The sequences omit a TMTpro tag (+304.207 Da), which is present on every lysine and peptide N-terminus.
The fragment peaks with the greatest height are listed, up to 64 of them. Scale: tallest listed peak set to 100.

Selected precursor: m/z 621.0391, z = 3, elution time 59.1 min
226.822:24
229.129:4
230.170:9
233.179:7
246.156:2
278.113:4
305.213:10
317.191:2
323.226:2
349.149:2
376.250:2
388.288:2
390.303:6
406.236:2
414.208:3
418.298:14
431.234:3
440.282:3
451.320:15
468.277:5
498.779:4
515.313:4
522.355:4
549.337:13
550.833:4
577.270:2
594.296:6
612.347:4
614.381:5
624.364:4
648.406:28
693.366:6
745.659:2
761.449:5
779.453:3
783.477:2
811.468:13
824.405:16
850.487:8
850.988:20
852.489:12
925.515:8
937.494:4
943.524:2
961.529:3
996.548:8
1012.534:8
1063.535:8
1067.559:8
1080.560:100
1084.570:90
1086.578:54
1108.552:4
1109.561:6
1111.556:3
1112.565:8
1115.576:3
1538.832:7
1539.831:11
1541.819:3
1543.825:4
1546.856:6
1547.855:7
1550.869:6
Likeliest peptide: YKEAFYK
Chance of being right: 0.90
Could also be: none in contention
Mods: only the fixed ones; Formula: C71[13C]21H140N12[15N]6O21; Precursor error: -0.7 ppm; Bonds covered: 6 of 6; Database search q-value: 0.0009; Source protein: Transcriptional regulator, MarR family (Bd1451, Q6MN15); Organism: Bdellovibrio bacteriovorus; Order not fixed by the main ion series: none
Peak annotations:
451.320 → y1
614.381 → y2
761.449 → y3
961.529 → y5
468.277 → b1
515.313 → b3++
550.833 → b4++
624.364 → b5++
943.524 → y5-H2O
440.282 → a1
305.213 → cleaved tag
Further peaks fit a co-eluting peptide: LMVYNAAR, 2+, precursor 621.35. Ions: y2 246.156, y3 317.191, y4 431.234, b2 549.337, y5 594.296, b3 648.406, y6 693.366, b4 811.468, y7 824.405, b5 925.515, b6 996.548

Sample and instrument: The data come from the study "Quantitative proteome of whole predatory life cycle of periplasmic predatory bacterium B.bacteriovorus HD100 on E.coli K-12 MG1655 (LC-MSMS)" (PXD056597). Sampled organism(s): Bdellovibrio bacteriovorus HD100. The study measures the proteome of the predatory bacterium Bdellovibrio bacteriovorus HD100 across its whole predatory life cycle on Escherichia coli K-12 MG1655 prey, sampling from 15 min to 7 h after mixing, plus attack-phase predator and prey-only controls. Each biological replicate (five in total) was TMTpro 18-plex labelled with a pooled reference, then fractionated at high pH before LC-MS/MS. Experimental condition: strain: HD100 and K-12 MG1655; material: cell pellet; genotype: wild type; medium: Ca/HEPES buffer. For digestion, trypsin was used. Spectra from Orbitrap Fusion Lumos.